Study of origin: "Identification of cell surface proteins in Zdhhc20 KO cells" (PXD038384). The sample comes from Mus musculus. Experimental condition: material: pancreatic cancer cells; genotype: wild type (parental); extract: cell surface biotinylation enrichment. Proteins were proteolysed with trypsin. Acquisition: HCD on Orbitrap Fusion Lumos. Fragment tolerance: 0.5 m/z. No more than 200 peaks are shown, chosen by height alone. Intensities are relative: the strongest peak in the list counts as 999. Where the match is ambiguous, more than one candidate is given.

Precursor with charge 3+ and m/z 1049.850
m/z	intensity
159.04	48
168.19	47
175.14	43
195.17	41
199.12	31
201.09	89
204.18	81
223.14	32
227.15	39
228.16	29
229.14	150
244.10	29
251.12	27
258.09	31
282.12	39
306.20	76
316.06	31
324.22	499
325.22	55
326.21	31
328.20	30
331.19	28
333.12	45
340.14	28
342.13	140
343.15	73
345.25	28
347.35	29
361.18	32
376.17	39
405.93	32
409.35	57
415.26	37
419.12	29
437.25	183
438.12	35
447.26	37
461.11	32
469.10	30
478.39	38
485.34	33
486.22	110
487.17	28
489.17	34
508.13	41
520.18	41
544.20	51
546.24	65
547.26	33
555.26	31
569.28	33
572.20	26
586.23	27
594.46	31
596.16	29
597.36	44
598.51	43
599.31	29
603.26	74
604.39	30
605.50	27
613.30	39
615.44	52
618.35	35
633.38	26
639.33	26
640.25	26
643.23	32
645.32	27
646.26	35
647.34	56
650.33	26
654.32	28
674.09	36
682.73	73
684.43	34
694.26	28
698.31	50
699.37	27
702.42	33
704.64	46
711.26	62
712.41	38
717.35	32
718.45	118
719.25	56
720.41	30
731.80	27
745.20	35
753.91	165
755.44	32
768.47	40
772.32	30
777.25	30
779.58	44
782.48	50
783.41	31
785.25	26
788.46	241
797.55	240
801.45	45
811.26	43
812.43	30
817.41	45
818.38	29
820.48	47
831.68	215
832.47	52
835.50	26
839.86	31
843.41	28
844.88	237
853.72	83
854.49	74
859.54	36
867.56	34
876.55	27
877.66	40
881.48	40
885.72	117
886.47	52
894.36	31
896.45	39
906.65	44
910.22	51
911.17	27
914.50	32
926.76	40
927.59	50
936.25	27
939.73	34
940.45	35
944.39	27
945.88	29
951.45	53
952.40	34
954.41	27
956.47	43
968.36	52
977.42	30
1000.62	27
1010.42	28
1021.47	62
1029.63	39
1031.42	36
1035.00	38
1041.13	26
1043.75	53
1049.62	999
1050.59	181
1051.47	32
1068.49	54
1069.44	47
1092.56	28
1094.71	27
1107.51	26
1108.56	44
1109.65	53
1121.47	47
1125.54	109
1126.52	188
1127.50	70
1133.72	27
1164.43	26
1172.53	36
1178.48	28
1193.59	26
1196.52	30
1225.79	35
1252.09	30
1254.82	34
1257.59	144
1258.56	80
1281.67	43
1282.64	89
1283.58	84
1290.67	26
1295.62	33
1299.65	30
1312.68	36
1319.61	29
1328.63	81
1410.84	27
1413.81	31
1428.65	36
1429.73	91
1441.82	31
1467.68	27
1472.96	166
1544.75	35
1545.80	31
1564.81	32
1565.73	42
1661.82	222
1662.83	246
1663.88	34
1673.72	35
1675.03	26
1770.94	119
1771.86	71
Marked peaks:
788.46 → b17-H2O++
797.55 → b17++
844.88 → b18-H2O++
753.91 → b16++
1257.59 → y11
718.45 → b15++
486.22 → y4
1328.63 → y12
1258.56 → y11 isotope
682.73 → b14++
647.34 → b13++
1109.65 → b11
615.44 → y5
801.45 → y7
597.36 → y5-H2O
1108.56 → b23-H2O++
956.47 → y28+++
508.13 → b6-NH3
195.17 → b2
282.12 → b3
1029.63 → y9
914.50 → y8
1441.82 → y13
1196.52 → b12
487.17 → y4 isotope
Proposed peptide: HGSAGN(deam)GRELESPAAASLLAPMDLGEEPLEK (leaning, 70%)